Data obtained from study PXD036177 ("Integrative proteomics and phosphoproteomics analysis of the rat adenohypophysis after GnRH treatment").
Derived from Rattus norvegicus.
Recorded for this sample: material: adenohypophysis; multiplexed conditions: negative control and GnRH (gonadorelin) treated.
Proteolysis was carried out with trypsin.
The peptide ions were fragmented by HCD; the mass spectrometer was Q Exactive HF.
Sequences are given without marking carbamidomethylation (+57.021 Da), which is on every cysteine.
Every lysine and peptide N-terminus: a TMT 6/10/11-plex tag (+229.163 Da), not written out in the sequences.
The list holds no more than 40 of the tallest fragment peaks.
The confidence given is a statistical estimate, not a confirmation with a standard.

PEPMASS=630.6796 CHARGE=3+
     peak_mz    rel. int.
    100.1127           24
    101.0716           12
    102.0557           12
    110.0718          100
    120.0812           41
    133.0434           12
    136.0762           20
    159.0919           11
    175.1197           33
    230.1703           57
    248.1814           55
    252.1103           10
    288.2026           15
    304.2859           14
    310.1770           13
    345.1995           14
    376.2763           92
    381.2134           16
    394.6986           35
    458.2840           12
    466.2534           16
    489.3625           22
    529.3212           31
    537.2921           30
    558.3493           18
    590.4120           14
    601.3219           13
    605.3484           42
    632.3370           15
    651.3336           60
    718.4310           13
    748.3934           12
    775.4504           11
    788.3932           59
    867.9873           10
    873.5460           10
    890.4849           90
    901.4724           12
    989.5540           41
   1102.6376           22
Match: DLFIGDVIHNAGPHR [99%]
Chemical formula: C82[13C]4H133N24[15N]O23 | Calculated mass: 1889.0111 Da | Bond coverage: 12 of 14 | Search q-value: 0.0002 | Protein: Hexosyltransferase (B3gnt2, A6JQ57) | Observed mass: 1889.017 Da | Order not fixed by the main ion series: G12-H14
Matched peaks:
imm H 110.0718
imm F 120.0812
y1 175.1197
tag ion 230.1703
int. HN 252.1103
b1 345.1995
y7²⁺ 394.6986
b2 458.2840
y4 466.2534
y5 537.2921
b3 605.3484
y6 651.3336
b4 718.4310
b5 775.4504
y7 788.3932
b6 890.4849
y8 901.4724
b7 989.5540
b8 1102.6376